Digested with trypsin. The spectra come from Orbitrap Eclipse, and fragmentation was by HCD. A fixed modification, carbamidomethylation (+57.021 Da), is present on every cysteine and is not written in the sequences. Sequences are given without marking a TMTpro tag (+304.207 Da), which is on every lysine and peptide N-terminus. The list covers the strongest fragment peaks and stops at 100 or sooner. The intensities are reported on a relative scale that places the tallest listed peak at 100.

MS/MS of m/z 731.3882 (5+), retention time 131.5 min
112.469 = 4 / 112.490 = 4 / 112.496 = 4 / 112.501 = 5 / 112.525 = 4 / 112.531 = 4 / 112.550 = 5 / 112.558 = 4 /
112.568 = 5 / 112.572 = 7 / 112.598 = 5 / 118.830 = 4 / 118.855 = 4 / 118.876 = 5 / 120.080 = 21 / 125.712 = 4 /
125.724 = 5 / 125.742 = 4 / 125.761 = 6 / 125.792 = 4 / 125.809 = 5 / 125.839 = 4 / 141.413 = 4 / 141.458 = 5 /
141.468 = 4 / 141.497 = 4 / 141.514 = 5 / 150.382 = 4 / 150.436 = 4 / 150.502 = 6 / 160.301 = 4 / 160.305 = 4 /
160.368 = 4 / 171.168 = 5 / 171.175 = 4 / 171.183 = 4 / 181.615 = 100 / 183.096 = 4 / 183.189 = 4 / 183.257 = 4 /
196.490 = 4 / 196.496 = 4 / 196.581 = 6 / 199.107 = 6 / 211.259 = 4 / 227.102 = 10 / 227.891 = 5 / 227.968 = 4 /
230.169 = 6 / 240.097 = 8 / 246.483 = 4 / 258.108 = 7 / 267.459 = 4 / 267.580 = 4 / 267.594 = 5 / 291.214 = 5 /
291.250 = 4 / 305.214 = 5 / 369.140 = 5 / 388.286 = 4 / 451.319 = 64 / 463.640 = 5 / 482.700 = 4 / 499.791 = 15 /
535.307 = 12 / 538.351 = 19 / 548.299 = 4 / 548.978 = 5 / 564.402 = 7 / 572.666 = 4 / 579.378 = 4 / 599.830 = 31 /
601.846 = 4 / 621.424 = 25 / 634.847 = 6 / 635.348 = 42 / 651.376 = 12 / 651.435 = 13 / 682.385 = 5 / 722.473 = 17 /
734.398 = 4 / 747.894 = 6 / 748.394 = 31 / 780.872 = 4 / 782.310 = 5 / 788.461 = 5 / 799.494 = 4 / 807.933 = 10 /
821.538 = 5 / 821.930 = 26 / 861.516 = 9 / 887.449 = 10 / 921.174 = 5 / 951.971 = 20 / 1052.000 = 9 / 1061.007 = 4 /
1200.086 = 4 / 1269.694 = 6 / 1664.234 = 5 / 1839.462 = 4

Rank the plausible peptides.
QFAPIHAEAPEFMEMSVEQEILVTGIK [0.99]

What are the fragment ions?
immonium F 120.08
PE-CO internal 199.11
PE internal 227.10
EQ-H2O internal 240.10
EQ internal 258.11
intact tag 305.21
y1 451.32
b6(2+) 499.79
b7(2+) 535.31
y2 564.40
b8(2+) 599.83
y3 621.42
b9(2+) 635.35
b3 651.38
y4 722.47
b11(2+) 748.39
y5 821.54
b12(2+) 821.93
b5 861.52
b13(2+) 887.45
b14(2+) 951.97
b16-H2O(2+) 1052.00
b16(2+) 1061.01
b9 1269.69

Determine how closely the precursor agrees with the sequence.
Theoretical m/z = 731.3908, thus error = -3.6 ppm.